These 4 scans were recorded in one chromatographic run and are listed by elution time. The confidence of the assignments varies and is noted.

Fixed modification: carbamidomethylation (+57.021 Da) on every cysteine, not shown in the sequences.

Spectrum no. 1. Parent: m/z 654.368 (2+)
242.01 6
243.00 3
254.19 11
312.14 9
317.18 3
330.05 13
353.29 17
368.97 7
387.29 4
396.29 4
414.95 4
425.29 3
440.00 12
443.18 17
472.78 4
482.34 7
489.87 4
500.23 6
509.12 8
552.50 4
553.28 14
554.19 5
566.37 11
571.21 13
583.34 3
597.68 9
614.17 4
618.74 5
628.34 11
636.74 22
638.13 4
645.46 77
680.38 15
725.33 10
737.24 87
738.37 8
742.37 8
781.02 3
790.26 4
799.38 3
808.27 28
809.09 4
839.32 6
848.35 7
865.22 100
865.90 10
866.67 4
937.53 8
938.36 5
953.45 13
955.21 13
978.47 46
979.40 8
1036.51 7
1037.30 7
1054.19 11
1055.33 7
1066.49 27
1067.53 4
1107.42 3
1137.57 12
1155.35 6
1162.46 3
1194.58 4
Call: ISELGAGNGGVVTK(+6.02)
P(correct): 0.99
Bonds covered: 12 of 13
From protein: Dual specificity mitogen-activated protein kinase kinase 2 (Map2k2, Q63932)
Observed mass: 1306.721 Da
Interpreted peaks: 865.22 y10, 737.24 y8, 645.46 precursor-H2O++, 978.47 y11, 808.27 y9, 353.29 y3, 443.18 b4, 680.38 y7, 553.28 b6-H2O, 955.21 b11, 571.21 b6, 330.05 b3, 1137.57 b13-H2O, 566.37 y6, 254.19 y2, 628.34 b7, 725.33 b8-NH3, 597.68 y13++, 312.14 b3-H2O, 979.40 y11 iso1, 742.37 b8, 509.12 y5, 738.37 y8 iso1, 937.53 b11-H2O, 1036.51 b12-H2O, 848.35 y10-NH3, 482.34 b5-H2O, 1155.35 b13, 500.23 b5, 839.32 b10-NH3, 554.19 b6-H2O iso1, 809.09 y9 iso1, 790.26 y9-H2O, 1194.58 y13, 489.87 y11++, 1107.42 y12, 425.29 b4-H2O, 799.38 b9

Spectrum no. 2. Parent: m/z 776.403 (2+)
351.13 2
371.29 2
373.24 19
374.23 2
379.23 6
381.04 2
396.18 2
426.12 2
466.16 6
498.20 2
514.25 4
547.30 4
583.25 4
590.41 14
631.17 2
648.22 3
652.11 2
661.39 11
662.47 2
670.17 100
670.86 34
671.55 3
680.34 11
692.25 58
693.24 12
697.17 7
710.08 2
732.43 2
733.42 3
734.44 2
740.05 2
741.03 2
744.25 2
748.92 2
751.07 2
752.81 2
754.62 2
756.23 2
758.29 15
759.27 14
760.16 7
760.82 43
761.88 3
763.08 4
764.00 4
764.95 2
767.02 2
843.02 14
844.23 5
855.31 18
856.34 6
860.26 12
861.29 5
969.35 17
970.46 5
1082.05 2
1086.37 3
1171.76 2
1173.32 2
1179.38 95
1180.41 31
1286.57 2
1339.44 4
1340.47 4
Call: VLCPINYPESPTR(+6.02)
P(correct): 0.99
Bonds covered: 7 of 12
From protein: E3 ubiquitin-protein ligase TRIM47 (Trim47, Q8C0E3)
Observed mass: 1550.791 Da
Interpreted peaks: 670.17 y11++, 1179.38 y10, 692.25 y6, 1180.41 y10 iso1, 373.24 b3, 855.31 y7, 969.35 y8, 590.41 y10++, 860.26 b7, 693.24 y6 iso1, 661.39 y11-H2O++, 680.34 b6-NH3, 697.17 b6, 856.34 y7 iso1, 466.16 y4, 379.23 y3, 970.46 y8 iso1, 861.29 b7 iso1, 583.25 b5, 1339.44 y11, 1086.37 b9, 374.23 b3 iso1, 1173.32 b10

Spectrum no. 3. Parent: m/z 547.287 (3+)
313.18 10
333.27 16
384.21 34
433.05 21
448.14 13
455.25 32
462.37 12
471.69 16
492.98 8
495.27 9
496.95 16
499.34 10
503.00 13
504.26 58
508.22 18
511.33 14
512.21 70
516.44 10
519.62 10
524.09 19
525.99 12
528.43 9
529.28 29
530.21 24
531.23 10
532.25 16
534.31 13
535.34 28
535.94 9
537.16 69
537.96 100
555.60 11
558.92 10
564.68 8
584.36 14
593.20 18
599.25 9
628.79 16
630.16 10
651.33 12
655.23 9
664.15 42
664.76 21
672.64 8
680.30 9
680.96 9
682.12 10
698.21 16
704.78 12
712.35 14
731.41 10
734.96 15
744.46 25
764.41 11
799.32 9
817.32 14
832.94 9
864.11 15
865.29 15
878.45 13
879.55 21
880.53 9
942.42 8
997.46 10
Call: VNQIGSVTESLQACK(+6.02)
P(correct): 0.80
Lower-ranked matches: VNQIGSVTESIQACK(+6.02) [0.20]
Observed mass: 1638.839 Da
Interpreted peaks for the leading candidate: 512.21 y4 or b5, 664.15 b13++, 384.21 y3, 455.25 b4, 744.46 b14++, 593.20 y11++, 508.22 b10++, 628.79 b12++, 471.69 y8++, 712.35 y6, 997.46 b10-H2O, 313.18 y2 or y5++, 680.30 b7-H2O, 599.25 b6, 799.32 b8, 564.68 y10++ or b11++, 942.42 y8

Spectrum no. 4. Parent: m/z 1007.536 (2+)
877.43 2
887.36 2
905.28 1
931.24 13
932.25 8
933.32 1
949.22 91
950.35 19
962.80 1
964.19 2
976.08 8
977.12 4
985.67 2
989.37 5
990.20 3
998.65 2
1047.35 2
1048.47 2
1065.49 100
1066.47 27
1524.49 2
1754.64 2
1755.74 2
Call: R(+6.02)PTEICADPQFIIGGATR(+6.02)
P(correct): 0.60
Observed mass: 2013.057 Da
Interpreted peaks: 1065.49 y10, 949.22 b8, 1066.47 y10 iso1, 950.35 b8 iso1, 931.24 b8-H2O, 1754.64 y16, 1524.49 y14, 1755.74 y16 iso1

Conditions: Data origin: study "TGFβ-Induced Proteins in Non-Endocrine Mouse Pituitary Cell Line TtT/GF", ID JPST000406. The analysed material came from Mus musculus. Experimental condition: strain: TtT/GF; material: cultured cells; silac mix: vehicle (light) and SB431542 TGFβ receptor I inhibitor (heavy); fraction: fraction 11. The digesting enzyme was trypsin. The experiment used LTQ Orbitrap as its mass spectrometer. Fragment m/z values are accurate only to about 0.5.